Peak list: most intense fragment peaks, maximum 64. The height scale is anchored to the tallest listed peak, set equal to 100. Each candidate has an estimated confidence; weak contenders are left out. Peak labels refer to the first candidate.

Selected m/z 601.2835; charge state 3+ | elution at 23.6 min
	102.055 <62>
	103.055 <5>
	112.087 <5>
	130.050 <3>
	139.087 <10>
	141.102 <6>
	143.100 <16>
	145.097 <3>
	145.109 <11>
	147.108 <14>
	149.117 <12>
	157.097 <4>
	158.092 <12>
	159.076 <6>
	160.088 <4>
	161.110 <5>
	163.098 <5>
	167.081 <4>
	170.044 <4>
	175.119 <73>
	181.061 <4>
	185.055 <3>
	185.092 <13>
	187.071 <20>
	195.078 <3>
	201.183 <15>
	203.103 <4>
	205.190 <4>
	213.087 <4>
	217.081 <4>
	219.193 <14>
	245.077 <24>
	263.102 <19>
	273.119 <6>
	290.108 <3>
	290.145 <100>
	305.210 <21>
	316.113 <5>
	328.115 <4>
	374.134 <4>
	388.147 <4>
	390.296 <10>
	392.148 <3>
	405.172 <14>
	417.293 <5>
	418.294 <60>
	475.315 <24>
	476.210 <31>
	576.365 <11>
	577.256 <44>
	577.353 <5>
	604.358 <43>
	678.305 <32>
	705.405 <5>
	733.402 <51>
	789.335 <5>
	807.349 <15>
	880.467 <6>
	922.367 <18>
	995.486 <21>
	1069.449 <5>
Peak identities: 175.119 y1 +R, 290.145 y2 +D, 405.172 y3 +D, 476.210 y4 +A, 577.256 y5 +T, 678.305 y6 +T, 807.349 y7 +E, 922.367 y8 +D, 1069.449 y9 +F, 418.294 b1 +(itraq8)-L, 475.315 b2 +G, 604.358 b3 +E, 733.402 b4 +E, 880.467 b5 +F, 995.486 b6 +D, 158.092 y1-NH3, 273.119 y2-NH3, 388.147 y3-NH3, 789.335 y7-H2O, 390.296 a1, 576.365 a3, 705.405 a4, 159.076 internal GE-CO, 185.092 internal TT-H2O, 187.071 internal GE, 203.103 internal TT, 217.081 internal DE-CO, 245.077 internal DE, 263.102 internal FD, 316.113 internal GEE, 102.055 immonium E, 112.087 immonium R-NH3, 305.210 whole tag
Call: (itraq8)-LGEEFDETTADDR
How sure: 99%
Error: -1.9 ppm | Intensity explained: 81% | Bond coverage: 12 of 12 | Stretches of unproven order: none

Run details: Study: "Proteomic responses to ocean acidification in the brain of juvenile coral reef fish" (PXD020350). Taxonomy: Acanthochromis polyacanthus. Sample conditions: material: whole brain; time: juvenile, 5 weeks old; extract: protein, tryptic peptides, SCX fractionated; mixed channels: control and elevated CO2 (short-term, long-term, inter-generational) for sensitive and tolerant parental phenotypes. The protease here was trypsin. Acquisition instrument: Q Exactive HF.